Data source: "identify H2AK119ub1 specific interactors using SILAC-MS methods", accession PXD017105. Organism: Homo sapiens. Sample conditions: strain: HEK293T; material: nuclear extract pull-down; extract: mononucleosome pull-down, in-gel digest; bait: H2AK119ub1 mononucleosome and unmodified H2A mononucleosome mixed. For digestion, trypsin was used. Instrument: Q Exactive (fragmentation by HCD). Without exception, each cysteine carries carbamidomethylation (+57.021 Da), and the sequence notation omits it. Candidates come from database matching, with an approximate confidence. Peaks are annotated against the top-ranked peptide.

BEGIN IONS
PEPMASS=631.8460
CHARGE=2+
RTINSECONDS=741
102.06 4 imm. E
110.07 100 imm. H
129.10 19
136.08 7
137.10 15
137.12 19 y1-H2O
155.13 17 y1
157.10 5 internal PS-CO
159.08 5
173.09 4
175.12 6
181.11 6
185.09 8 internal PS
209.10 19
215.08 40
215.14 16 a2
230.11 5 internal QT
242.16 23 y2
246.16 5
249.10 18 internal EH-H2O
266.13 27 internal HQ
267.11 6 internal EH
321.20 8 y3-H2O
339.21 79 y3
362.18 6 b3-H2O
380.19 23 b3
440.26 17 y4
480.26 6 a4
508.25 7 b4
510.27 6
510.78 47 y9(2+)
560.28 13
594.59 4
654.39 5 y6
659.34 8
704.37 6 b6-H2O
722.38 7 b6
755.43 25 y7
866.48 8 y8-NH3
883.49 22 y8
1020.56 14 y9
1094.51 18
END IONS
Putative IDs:
#1 IEHQTITTPSK[Label:13C(6)15N(2)], probability 0.99
Formula: C48[13C]6H91N13[15N]2O19; Calculated monoisotopic mass: 1261.6758 Da; Precursor error: +1.3 ppm; Matched intensity: 75%; From protein: Replication factor C subunit 3 (RFC3, P40938); Protein's organism: Homo sapiens; Neutral mass: 1261.677 Da